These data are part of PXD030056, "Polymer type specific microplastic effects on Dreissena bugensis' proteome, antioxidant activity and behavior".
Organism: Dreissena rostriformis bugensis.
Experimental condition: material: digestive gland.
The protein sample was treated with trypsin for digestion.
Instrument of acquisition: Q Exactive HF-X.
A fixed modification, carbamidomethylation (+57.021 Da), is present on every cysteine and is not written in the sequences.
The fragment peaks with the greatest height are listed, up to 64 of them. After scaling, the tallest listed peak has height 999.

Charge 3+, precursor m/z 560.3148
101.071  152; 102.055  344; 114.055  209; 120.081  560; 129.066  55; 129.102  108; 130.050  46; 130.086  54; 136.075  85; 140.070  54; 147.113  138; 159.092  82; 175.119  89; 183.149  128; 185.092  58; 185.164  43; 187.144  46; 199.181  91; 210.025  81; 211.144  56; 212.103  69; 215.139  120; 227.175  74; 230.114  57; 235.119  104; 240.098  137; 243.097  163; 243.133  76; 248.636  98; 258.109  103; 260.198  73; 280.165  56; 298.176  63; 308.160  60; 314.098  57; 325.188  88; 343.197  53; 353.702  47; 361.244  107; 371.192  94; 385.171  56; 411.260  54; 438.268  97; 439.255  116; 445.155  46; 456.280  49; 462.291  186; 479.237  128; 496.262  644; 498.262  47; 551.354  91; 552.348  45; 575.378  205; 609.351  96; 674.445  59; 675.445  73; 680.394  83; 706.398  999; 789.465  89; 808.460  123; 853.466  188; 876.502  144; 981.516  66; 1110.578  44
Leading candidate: QTLLLEQFPLPHSR - very strong, 99%
Modifications: none
Theoretical neutral mass: 1677.9202 Da
Mass error: +1.4 ppm
Intensity explained: 68%
Cleavages seen: 10 of 13
Precursor neutral mass: 1677.923 Da
Peaks accounted for: 706.398 = y6 | 496.262 = y4 | 120.081 = imm(F) | 102.055 = imm(E) | 853.466 = y7 | 101.071 = a1 | 240.098 = internal EQ-H2O | 183.149 = internal PL-CO | 479.237 = y4-NH3 | 808.460 = b7-H2O | 215.139 = internal TL | 439.255 = b4-NH3 | 235.119 = internal PH | 258.109 = internal EQ | 248.636 = y4^2 | 438.268 = b4-H2O | 609.351 = y5 | 371.192 = internal LEQ | 199.181 = internal LL-CO | 551.354 = b5-H2O | 175.119 = y1 | 325.188 = b3-H2O | 680.394 = b6-H2O | 243.133 = internal LE | 227.175 = internal LL | 212.103 = b2-H2O | 981.516 = y8 | 230.114 = b2 | 211.144 = internal PL | 343.197 = b3 | 456.280 = b4 | 353.702 = y6^2 | 187.144 = internal TL-CO | 552.348 = b5-NH3 | 1110.578 = y9